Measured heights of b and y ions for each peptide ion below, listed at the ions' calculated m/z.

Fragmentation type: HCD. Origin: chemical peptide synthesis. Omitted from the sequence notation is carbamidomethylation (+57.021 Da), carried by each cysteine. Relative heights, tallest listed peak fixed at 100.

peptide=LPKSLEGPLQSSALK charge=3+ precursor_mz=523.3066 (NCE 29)
147.113 14 y1
211.144 11 b2
260.197 8 y2
317.182 5 y6++
331.234 5 y3
334.703 2 b6++
339.239 4 b3
363.213 7 b7++
373.724 1 y7++
411.740 42 b8++
418.266 13 y4
422.250 50 y8++
426.271 5 b4
450.761 22 y9++
468.282 12 b9++
505.298 74 y5
515.282 3 y10++
532.311 6 b10++
539.355 4 b5
575.827 1 b11++
615.340 13 y12++
633.357 100 y6
668.398 23 b6
679.388 23 y13++
711.404 3 b14++
725.419 68 b7
727.914 88 y14++
746.441 44 y7
822.472 8 b8
843.493 14 y8
900.515 21 y9
935.556 12 b9
1029.557 5 y10
1142.642 2 y11
1229.674 9 y12
1308.716 1 b13

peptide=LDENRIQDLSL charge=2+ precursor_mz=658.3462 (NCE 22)
132.102 13 y1
219.134 79 y2
229.118 14 b2
332.218 8 y3
447.245 8 y4
492.741 36 b8++
549.283 52 b9++
575.304 17 y5
592.799 100 b10++
601.804 5 y10++
628.305 6 b5
741.389 16 b6
869.448 43 b7
958.532 4 y8
984.474 50 b8
1087.574 9 y9
1097.559 79 b9
1184.591 16 b10
1202.601 5 y10

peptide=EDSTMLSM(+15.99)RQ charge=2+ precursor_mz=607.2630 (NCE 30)
147.076 9 y1
245.077 19 b2
303.178 10 y2
325.668 2 y5++
332.109 6 b3
391.188 6 y6++
433.157 5 b4
441.712 2 y7++
450.213 14 y3
485.228 2 y8++
537.245 100 y4
564.197 5 b5
650.329 89 y5
781.370 43 y6
882.417 13 y7
969.449 20 y8
1067.450 1 b9
1084.476 2 y9